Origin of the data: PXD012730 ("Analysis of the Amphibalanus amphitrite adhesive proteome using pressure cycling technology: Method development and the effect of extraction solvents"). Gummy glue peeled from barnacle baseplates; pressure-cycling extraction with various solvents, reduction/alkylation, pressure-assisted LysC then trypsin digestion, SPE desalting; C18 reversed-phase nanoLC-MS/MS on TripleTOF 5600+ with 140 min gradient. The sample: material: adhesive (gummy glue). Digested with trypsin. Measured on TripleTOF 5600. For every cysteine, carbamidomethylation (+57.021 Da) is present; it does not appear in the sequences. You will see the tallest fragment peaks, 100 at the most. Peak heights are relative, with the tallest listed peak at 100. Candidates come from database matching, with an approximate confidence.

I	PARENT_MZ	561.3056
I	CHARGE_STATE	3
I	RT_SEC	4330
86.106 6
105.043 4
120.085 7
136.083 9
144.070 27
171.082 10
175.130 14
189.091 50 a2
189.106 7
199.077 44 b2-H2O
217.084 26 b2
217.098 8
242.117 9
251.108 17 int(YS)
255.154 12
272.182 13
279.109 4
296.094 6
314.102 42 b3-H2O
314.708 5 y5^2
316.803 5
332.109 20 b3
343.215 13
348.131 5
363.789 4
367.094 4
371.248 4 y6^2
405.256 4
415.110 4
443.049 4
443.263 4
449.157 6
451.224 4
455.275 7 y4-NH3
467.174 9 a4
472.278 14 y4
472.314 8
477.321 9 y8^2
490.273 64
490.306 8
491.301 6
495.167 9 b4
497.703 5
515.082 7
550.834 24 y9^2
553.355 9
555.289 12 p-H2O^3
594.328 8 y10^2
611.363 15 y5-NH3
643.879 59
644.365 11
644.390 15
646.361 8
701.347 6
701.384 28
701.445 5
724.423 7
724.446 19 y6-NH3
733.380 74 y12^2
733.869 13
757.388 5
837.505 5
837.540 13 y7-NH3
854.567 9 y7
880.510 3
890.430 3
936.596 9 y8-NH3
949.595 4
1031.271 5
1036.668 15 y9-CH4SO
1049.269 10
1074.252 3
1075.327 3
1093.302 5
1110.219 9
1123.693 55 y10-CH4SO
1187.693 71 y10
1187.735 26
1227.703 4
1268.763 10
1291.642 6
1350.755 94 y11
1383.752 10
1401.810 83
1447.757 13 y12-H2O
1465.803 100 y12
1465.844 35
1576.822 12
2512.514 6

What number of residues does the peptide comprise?
Its length is 14 residues.

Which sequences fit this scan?
DTDYSM(+15.99)VILRPLSR
Confidence: almost certain, 99%

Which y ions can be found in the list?
y4, y5, y6, y7, y8, y9, y10, y11 and y12.

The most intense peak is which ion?
The signal at m/z 1465.803 is annotated y12: the last 12 residues (DYSMVILRPLSR), charge 1+.

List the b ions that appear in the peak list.
b2, b3 and b4.